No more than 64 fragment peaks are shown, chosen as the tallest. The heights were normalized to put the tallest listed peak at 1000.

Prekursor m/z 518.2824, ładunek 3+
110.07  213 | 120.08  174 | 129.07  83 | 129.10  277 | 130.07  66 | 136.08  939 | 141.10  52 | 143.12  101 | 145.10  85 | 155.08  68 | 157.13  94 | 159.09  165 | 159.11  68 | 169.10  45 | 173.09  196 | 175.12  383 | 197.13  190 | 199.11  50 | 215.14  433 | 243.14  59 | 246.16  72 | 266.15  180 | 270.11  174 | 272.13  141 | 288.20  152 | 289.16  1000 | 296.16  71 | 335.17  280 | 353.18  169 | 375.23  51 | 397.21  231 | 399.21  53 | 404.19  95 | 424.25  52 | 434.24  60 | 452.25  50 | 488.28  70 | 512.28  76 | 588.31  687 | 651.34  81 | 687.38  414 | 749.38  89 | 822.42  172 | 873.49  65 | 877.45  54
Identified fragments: y2 at 289.16 | y5 at 588.31 | a2 at 215.14 | y6 at 687.38 | y1 at 175.12 | b4-H2O at 397.21 | int AT at 173.09 | int PPA at 266.15 | int PPAS at 353.18 | y2-NH3 at 272.13 | y3 at 404.19 | b8-H2O at 749.38 | int AT-CO at 145.10 | prec-H2O+++ at 512.28 | b3-H2O at 296.16 | int AT-H2O at 155.08 | y8 at 873.49 | b2 at 243.14 | int PA-CO at 141.10 | int TP at 199.11 | int PPASV at 452.25 | int PA at 169.10
Suggested sequence: EIATPPASVVALDNR
How sure: high
Modifications: none; Molecular formula: C67H113N19O23; Explained intensity: 56%; Precursor neutral mass: 1551.825 Da; Residues whose order the peaks leave open: E1-I2, A3-A7, S8-V9, A11-L12

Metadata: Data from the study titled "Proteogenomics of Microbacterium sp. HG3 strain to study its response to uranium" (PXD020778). The sample under study is from Microbacterium sp. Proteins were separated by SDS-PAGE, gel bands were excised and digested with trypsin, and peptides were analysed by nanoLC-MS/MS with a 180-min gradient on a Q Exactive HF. Recorded for this sample: strain: HG3. Enzyme: trypsin. Instrument used: Q Exactive HF.